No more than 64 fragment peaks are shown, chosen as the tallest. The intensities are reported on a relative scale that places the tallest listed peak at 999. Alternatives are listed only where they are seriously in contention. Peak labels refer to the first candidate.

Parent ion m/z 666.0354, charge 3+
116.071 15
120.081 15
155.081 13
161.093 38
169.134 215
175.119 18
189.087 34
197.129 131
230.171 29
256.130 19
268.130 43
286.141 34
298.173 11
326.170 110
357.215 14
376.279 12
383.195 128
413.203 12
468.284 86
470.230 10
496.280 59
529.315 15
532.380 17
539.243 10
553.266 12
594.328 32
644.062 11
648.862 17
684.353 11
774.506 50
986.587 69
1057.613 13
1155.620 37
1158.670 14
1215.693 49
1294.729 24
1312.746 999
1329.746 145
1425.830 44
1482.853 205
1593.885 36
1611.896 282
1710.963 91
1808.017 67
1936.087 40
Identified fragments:
y1+ +R: 175.119
y2+ +K(tmt): 532.380
y4+ +LE: 774.506
y6+ +PD: 986.587
y7++ +A: 529.315
y8+ +T: 1158.670
y9+ +G: 1215.693
y10+ +P: 1312.746
y11+ +L: 1425.830
y12+ +G: 1482.853
y13+ +E: 1611.896
y14+ +V: 1710.963
y15+ +P: 1808.017
b2+ +TS: 189.087
b3+ +P: 286.141
b7+: 684.353
y10-H2O+: 1294.729
y13-H2O+: 1593.885
b3-H2O+: 268.130
b6-H2O+: 553.266
a2+: 161.093
internal-PG: 155.081
internal-PV-CO: 169.134
internal-PV: 197.129
internal-PGT: 256.130
internal-PVE: 326.170
internal-PVEG: 383.195
internal-SPVE: 413.203
internal-PVEGL: 496.280
tag ion: 230.171
First choice: TSPVEGLPGTAPDLEK(tmt)R
How sure: very strong
Alternative assignments: n/a
Modified residues: a TMT 6/10/11-plex tag on K16 | Chemical formula: C84[13C]4H147N22[15N]O29 | Calculated monoisotopic mass: 1995.0840 Da | Precursor mass error: +0.2 ppm | Matched intensity: 86% | Bonds covered: 13 of 16 | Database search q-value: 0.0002 | From protein: Plasma membrane calcium-transporting ATPase 2 (Atp2b2, Q9R0K7) | Taxon: Mus musculus | Residues whose order the peaks leave open: T1-S2, P12-D13, L14-E15

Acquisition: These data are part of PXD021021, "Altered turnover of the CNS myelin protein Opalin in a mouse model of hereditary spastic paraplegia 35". The analysed material came from Mus musculus. Sample details: material: brain myelin; mixed conditions: wild type and FA2H knockout at 6, 13 and 17 months. Protease: trypsin. What were the spectra measured on? LTQ Orbitrap Velos. Multiply charged fragments may be listed at their singly charged m/z, since the data were charge-deconvoluted.